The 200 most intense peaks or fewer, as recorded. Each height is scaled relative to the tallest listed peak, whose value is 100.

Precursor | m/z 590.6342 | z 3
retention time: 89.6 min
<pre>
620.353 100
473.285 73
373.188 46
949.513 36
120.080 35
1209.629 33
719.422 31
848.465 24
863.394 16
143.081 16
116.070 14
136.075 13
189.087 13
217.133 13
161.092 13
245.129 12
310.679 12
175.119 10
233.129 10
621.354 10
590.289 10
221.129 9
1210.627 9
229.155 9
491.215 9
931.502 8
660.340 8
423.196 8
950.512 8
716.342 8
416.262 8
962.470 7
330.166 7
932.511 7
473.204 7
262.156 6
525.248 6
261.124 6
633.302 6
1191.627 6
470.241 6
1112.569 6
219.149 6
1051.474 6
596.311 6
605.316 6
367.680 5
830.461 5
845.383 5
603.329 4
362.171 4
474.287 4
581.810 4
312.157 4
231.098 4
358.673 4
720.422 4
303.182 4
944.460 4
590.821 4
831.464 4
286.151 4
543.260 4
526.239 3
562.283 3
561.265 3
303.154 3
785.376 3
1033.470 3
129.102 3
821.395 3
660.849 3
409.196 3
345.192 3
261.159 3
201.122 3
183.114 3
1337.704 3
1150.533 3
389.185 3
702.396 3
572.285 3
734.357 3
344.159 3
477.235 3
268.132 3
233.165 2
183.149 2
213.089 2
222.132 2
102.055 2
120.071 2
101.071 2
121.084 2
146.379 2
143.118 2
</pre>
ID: STPFQPYTEVFGLQR
ID confidence: 0.99
Modified residues: none
Error: +1.3 ppm
Matched intensity: 77%
Backbone bonds with an ion: 12 of 14
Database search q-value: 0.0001
Measured neutral mass: 1768.881 Da
Residues the ladder does not order: S1-T2, P3-F4
Identified fragments:
620.35  y5
473.29  y4
373.19  int PFQ
949.51  y8
120.08  F immonium
1209.63  y10
719.42  y6
848.47  y7
136.08  Y immonium
189.09  b2
217.13  int PF-CO
161.09  a2
245.13  int PF
310.68  y5^2+
175.12  y1
233.13  int PY-CO
621.35  y5 iso1
1210.63  y10 iso1
491.22  int PYTE
931.50  y8-H2O
660.34  y11-H2O^2+
950.51  y8 iso1
416.26  y3
330.17  int TEV
932.51  y8-H2O iso1
261.12  int PY
633.30  int PFQPY
1191.63  y10-H2O
470.24  int PFQP
1112.57  y9
1051.47  b9
596.31  y10-H2O^2+
605.32  y10^2+
830.46  y7-H2O
603.33  y5-NH3
362.17  int PYT
474.29  y4 iso1
312.16  int TEV-H2O
231.10  int TE
720.42  y6 iso1
303.18  y2
831.46  y7-H2O iso1
286.15  y2-NH3
543.26  b5-H2O
561.27  b5
1033.47  b9-H2O
821.40  b7
1337.70  y11
1150.53  b10
389.19  int QPY
702.40  y6-NH3
734.36  int PFQPYT
344.16  int PYT-H2O
477.24  int TEVF
268.13  b3-H2O
213.09  int TE-H2O
102.06  E immonium
101.07  Q immonium
121.08  F immonium iso1

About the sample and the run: Material from Lathyrus oleraceus was analysed. Sample conditions: material: chloroplast membrane fraction; extract: sucrose gradient membrane fraction, in-gel tryptic digest. Protein digestion was performed with trypsin. Source instrument: Orbitrap Eclipse.